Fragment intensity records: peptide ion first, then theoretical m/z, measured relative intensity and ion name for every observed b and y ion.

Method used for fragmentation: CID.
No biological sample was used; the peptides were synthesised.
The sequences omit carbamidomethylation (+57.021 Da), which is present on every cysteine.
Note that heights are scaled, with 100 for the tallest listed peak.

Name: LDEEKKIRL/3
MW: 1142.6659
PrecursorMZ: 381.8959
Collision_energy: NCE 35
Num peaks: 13
201.147 3 y3^2+
229.118 6 b2
265.195 2 y4^2+
329.242 16 y5^2+
358.161 2 b3
372.200 5 b6^2+
393.763 3 y6^2+
401.287 3 y3
458.285 26 y7^2+
487.203 4 b4
506.793 5 b8^2+
515.798 100 y8^2+
529.382 3 y4

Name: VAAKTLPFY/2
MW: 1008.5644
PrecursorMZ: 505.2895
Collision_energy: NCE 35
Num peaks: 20
171.113 13 b2
182.081 49 y1
242.150 2 b3
292.692 4 b6^2+
329.150 12 y2
341.218 14 b7^2+
370.245 4 b4
414.753 42 b8^2+
420.237 7 y7^2+
426.202 63 y3
455.755 11 y8^2+
471.293 7 b5
539.286 8 y4
584.377 53 b6
640.334 2 y5
681.429 11 b7
768.429 7 y6
828.498 100 b8
839.466 62 y7
910.503 12 y8

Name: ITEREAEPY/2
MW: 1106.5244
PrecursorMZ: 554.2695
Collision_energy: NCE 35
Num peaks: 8
182.081 2 y1
215.139 1 b2
279.134 72 y2
408.177 3 y3
463.733 16 b8^2+
700.362 11 b6
829.405 100 b7
893.400 4 y7

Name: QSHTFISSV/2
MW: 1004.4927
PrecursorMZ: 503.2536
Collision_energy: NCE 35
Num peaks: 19
205.118 43 y2
216.098 7 b2
292.150 46 y3
353.157 4 b3
357.682 5 b6^2+
395.708 3 y7^2+
401.198 9 b7^2+
405.234 12 y4
439.224 3 y8^2+
444.714 49 b8^2+
454.204 13 b4
552.303 6 y5
601.273 11 b5
653.350 3 y6
714.357 100 b6
790.409 8 y7
801.389 54 b7
877.441 1 y8
888.421 15 b8